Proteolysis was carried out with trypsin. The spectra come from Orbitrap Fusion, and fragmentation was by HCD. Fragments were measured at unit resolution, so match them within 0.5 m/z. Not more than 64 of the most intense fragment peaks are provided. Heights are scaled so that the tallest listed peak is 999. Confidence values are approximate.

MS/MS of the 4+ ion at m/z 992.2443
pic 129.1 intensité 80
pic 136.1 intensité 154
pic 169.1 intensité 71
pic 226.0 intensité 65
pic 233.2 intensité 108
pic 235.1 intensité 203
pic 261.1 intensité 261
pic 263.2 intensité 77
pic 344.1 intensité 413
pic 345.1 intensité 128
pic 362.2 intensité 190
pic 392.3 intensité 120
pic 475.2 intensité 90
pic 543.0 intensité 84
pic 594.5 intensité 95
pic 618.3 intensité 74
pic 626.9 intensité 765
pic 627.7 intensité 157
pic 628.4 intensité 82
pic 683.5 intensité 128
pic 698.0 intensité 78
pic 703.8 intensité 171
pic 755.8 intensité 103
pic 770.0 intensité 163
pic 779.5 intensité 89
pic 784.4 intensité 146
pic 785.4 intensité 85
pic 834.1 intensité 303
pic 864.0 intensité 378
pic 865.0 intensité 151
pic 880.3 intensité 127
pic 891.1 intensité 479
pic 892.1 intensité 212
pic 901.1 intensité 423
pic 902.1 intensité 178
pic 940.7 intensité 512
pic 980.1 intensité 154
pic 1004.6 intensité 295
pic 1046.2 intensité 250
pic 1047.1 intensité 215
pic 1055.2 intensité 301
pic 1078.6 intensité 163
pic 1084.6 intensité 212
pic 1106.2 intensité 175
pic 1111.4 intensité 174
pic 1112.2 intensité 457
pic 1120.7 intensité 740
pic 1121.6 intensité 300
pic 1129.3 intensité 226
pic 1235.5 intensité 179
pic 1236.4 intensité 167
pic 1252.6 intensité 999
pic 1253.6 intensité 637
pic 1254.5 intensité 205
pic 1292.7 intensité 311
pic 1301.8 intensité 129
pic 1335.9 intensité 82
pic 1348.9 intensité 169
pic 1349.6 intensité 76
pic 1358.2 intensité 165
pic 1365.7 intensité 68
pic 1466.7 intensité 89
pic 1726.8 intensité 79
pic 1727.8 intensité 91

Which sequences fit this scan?
1. YVEVHRPLSAEEQQNVQTMPYTLPAGFTQFKDNK (confidence 99%)

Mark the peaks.
129.1 = y1-18, 136.1 = Y immonium, 235.1 = a2, 261.1 = y2, 263.2 = b2, 392.3 = b3, 543.0 = y9^2, 626.9 = y11^2, 628.4 = b5, 683.5 = y12^2, 703.8 = b18^3, 770.0 = b13^2, 779.5 = y6, 784.4 = b6, 785.4 = b6+i, 834.1 = b14^2 or b21^3, 864.0 = y15^2, 880.3 = y7, 891.1 = b15^2, 940.7 = b16^2, 980.1 = y17^2, 1004.6 = b17^2, 1046.2 = b18-18^2, 1055.2 = b18^2, 1084.6 = y9, 1106.2 = b29^3, 1111.4 = b19-18^2, 1120.7 = b19^2, 1235.5 = y32^3 or y11-17, 1252.6 = y11, 1253.6 = y11+i, 1365.7 = y12, 1466.7 = y13, 1726.8 = y15, 1727.8 = y15+i